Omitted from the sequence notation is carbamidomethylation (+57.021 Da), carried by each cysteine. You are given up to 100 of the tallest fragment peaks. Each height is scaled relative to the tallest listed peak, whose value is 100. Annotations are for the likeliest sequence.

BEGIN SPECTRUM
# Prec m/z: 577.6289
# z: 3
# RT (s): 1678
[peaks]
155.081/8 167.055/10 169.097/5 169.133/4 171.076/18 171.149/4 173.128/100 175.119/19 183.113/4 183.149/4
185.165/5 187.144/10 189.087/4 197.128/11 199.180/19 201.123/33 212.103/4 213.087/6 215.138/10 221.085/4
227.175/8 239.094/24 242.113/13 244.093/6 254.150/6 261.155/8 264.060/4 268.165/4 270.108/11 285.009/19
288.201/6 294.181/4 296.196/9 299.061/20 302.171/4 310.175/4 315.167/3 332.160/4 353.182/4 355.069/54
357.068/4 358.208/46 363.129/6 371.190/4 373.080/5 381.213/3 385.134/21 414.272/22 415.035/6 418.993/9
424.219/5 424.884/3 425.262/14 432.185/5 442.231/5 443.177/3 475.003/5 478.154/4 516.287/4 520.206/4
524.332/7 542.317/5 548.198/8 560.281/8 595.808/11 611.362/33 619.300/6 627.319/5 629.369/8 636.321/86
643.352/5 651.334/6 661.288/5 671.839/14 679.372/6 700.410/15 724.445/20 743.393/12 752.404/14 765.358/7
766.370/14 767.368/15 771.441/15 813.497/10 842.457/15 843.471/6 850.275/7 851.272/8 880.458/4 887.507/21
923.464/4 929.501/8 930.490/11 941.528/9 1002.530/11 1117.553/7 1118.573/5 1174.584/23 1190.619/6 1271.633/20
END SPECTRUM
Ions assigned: y1 175.119, y2 288.201, y3 425.262, y4 524.332, y5 611.362, y6 724.445, y7 887.507, y8 1002.530, y9 1117.553, y10 1174.584, y11 1271.633, y11++ 636.321, y12++ 671.839, b2 201.123, b3 302.171, y11-H2O++ 627.319, b2-H2O 183.113, b4-H2O 371.190, b5-H2O 442.231, a2 173.128, int. PGD 270.108, int. PGDD 385.134, int. PGDDY 548.198
Shortlist:
  SITSAPGDDYLSVHIR (confidence 99%)
Modified residues: none | Elemental formula: C75H119N21O26 | Monoisotopic mass: 1729.8635 Da | Intensity explained: 40% | Bond coverage: 14 of 15 | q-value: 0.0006 | Peptide ends: one end was not made by the enzyme

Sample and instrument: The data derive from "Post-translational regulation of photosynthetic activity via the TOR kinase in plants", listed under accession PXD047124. Organism(s): Nicotiana benthamiana. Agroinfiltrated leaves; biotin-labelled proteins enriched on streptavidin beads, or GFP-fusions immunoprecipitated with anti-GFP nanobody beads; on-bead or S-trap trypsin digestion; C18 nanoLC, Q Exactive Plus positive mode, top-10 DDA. Sample details: material: leaf; treatment: biotin labelling; extract: streptavidin enrichment of biotinylated proteins. enzyme=trypsin. For these spectra the fragmentation method was HCD.